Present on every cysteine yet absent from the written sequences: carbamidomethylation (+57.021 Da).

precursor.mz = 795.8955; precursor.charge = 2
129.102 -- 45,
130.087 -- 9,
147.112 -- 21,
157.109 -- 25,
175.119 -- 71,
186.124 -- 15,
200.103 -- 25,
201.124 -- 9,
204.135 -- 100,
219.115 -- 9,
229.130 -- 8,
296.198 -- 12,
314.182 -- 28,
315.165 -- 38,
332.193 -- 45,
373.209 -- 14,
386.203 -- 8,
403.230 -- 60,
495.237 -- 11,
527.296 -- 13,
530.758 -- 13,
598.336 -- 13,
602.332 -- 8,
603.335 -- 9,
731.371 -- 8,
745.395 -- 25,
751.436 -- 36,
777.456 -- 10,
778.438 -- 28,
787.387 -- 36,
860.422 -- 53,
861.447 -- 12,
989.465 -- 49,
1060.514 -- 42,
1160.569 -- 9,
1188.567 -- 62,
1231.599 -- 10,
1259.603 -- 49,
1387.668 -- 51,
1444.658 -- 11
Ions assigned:
mz,ion
147.112,y1 +K
204.135,y2 +G
332.193,y3 +Q
403.230,y4 +A
602.332,y6 +AQ
731.371,y7 +E
527.296,b4
598.336,b5 +A
745.395,b6 +F
860.422,b7 +D
989.465,b8 +E
495.237,b8^2
1060.514,b9 +A
530.758,b9^2
1188.567,b10 +Q
1259.603,b11 +A
1387.668,b12 +Q
1444.658,b13 +G
129.102,y1-H2O
130.087,y1-NH3
186.124,y2-H2O
314.182,y3-H2O
315.165,y3-NH3
386.203,y4-NH3
1160.569,a10
787.387,parent-NH3^2
200.103,internal AQ
219.115,internal AF
Call: RQIEAFDEAQAQGK
Reliability: near certain, 99%
Not ruled out: none
Theoretical neutral mass: 1589.7798 Da
Precursor error: -2.1 ppm
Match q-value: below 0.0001
Protein match: Citryl-CoA lyase (Pden_0563, A1AZI1)
Protein positions: 233-246
Species: Paracoccus denitrificans
Neutral mass: 1589.776 Da

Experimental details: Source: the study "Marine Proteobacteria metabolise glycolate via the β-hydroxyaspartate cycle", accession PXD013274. Taxonomy: Paracoccus denitrificans PD1222. Sample conditions: strain: PD1222; material: cells; time: mid-exponential phase; extract: SDS lysate, tryptic peptides (SP3). Proteins were subjected to digestion with trypsin. Acquisition instrument: Q Exactive.